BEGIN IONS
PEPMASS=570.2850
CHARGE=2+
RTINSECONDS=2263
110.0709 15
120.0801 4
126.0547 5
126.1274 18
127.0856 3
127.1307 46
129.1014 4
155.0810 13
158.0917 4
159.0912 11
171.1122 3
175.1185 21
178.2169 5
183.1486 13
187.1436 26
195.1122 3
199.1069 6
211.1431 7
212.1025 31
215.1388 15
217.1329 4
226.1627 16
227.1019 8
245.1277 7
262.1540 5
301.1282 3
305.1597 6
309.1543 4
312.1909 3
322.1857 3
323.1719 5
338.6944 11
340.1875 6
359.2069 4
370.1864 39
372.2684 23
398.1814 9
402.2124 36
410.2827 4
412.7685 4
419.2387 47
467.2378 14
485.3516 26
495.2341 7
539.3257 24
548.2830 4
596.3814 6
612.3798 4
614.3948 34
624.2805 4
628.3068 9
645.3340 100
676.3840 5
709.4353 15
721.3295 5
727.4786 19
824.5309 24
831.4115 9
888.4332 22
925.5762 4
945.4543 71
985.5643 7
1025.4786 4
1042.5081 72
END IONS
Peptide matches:
  PPGGWPEPFR - near certain
Chemical formula: C55H74N14O13; Intensity explained: 55%; Bonds covered: 9 of 9; Observed mass: 1138.555 Da; Peptide ends: one end was not made by the enzyme
Ion assignments: 175.1185 [y1]; 322.1857 [y2]; 419.2387 [y3]; 548.2830 [y4]; 645.3340 [y5]; 323.1719 [y5²⁺]; 831.4115 [y6]; 888.4332 [y7]; 945.4543 [y8]; 1042.5081 [y9]; 195.1122 [b2]; 309.1543 [b4]; 495.2341 [b5]; 721.3295 [b7]; 158.0917 [y1-NH3]; 305.1597 [y2-NH3]; 402.2124 [y3-NH3]; 628.3068 [y5-NH3]; 1025.4786 [y9-NH3]; 467.2378 [a5]; 127.0856 [internal PG-CO]; 155.0810 [internal PG]; 199.1069 [internal PE-CO]; 212.1025 [internal PGG]; 217.1329 [internal PF-CO]; 227.1019 [internal PE]; 245.1277 [internal PF]; 301.1282 [internal GGW]; 398.1814 [internal PGGW]; 624.2805 [internal PGGWPE]; 120.0801 [F immonium]; 159.0912 [W immonium]

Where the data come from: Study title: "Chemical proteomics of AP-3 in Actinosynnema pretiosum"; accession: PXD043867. Organism(s): Actinosynnema pretiosum. Recorded for this sample: strain: ATCC 31280; material: mycelium cell lysate; genotype: wild type; extract: photoaffinity probe pull-down, streptavidin enrichment; tmt mix: dead-YNE control probe (126) and QG-YNE AP-3 probe (127). Proteins were proteolysed with trypsin. Instrument: Orbitrap Fusion Lumos (fragmentation by HCD).